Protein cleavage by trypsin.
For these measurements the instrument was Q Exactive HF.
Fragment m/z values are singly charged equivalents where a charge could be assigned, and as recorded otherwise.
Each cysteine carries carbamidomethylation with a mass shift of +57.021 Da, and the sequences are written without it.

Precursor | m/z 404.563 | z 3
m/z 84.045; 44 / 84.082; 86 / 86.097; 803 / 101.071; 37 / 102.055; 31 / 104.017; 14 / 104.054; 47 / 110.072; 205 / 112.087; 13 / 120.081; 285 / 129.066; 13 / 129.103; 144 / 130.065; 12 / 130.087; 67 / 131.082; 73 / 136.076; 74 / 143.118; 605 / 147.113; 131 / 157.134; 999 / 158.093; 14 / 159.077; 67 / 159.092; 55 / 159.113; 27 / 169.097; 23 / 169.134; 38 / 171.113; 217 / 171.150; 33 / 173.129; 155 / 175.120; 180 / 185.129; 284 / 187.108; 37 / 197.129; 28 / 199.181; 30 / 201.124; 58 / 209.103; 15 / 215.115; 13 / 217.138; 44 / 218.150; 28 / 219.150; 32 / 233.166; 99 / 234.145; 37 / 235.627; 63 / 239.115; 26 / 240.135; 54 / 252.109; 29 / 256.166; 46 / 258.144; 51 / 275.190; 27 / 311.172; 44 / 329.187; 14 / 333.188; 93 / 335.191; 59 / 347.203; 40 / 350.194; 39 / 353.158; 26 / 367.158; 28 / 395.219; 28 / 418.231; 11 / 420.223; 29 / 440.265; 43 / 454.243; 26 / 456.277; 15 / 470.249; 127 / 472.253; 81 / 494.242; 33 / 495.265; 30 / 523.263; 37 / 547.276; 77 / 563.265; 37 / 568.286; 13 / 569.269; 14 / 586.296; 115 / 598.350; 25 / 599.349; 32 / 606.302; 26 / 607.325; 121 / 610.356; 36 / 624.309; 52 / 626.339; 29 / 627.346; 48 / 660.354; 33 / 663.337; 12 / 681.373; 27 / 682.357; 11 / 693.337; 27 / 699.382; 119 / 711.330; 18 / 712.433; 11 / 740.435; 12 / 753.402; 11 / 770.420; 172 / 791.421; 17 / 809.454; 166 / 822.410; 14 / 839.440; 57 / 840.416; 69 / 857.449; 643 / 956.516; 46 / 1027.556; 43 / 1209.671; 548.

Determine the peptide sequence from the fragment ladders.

The precursor ion at m/z 404.563 carries charge 3+, so its neutral mass is 1210.667 Da.

y ladder (C-terminus first), start = water + proton (19.018):
y1 147.113: +128.095 = K
y2 234.145: +87.032 = S
y3 335.191: +101.046 = T
y4 472.253: +137.062 = H
y5 586.296: +114.043 = N
y6 699.382: +113.086 = L/I
y7 770.420: +71.038 = A
y8 857.449: +87.029 = S
y9 956.516: +99.067 = V
y10 1027.556: +71.040 = A
Last y ion to MH+: 184.12 = a gap that fits A + L/I (order open)

The b ions, taken from the N-terminus, build up from a proton (1.007):
b2 185.129: +184.122 = a gap that fits A + L/I (order open)
b3 256.166: +71.037 = A
b 740.435: +484.269 = an open gap

These singly charged ions give only part of the sequence: [184.122 Da]AVSALNHTSK. L = Leu or Ile.

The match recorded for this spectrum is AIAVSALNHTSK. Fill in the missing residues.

- AI: calculated 184.121, observed 184.122
The peptide's calculated mass is 1210.667 Da.

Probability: 0.99
Fragment ions: 84.082 -> imm K-NH3; 86.097 -> imm L/I; 110.072 -> imm H; 129.103 -> y1-H2O; 130.087 -> y1-NH3; 131.082 -> int. SA-CO; 143.118 -> int. AV-CO; 147.113 -> y1; 157.134 -> a2; 159.077 -> int. SA; 159.092 -> y3-H2O++; 159.113 -> int. VS-CO; 169.097 -> int. VS-H2O; 171.113 -> int. AV; 185.129 -> b2; 187.108 -> int. VS; 234.145 -> y2; 239.115 -> int. HT; 240.135 -> int. AVS-H2O; 252.109 -> int. NH; 256.166 -> b3; 258.144 -> int. AVS; 335.191 -> y3; 350.194 -> y6++; 353.158 -> int. NHT; 420.223 -> y8-H2O++; 454.243 -> y4-H2O; 470.249 -> y9-NH3++; 472.253 -> y4; 568.286 -> y5-H2O; 569.269 -> y5-NH3; 586.296 -> y5; 681.373 -> y6-H2O; 682.357 -> y6-NH3; 699.382 -> y6; 712.433 -> a8; 740.435 -> b8; 770.420 -> y7; 839.440 -> y8-H2O; 840.416 -> y8-NH3; 857.449 -> y8; 956.516 -> y9; 1027.556 -> y10